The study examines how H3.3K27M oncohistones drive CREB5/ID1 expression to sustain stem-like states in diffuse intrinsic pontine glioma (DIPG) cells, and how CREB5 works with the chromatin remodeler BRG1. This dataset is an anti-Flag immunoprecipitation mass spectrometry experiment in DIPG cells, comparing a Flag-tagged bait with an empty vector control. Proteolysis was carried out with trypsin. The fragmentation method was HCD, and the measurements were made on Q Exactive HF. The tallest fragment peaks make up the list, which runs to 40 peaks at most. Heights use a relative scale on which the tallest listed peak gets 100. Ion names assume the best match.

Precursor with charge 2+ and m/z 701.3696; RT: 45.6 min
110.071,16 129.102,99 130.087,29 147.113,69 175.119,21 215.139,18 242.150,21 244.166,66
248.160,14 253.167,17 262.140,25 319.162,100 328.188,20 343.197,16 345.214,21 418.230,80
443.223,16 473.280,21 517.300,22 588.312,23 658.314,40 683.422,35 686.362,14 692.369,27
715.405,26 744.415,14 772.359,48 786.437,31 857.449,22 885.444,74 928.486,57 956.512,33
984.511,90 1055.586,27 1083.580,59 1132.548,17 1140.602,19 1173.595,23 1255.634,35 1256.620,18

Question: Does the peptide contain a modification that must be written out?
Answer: The answer is no.

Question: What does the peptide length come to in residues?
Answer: A total of 13 residues.

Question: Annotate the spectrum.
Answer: 147.113 is y1 +K, 262.140 is y2 +D, 319.162 is y3 +G, 418.230 is y4 +V, 517.300 is y5 +V, 1132.548 is y11, 658.314 is b6, 772.359 is b7 +N, 885.444 is b8 +I, 443.223 is b8(2+), 984.511 is b9 +V, 1083.580 is b10 +V, 1140.602 is b11 +G, 1255.634 is b12 +D, 129.102 is y1-18, 130.087 is y1-17, 253.167 is b2-17, 857.449 is a8, 956.512 is a9, 1055.586 is a10, 692.369 is prec-18(2+)

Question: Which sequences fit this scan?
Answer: LRSEGDNIVVGDK - 99%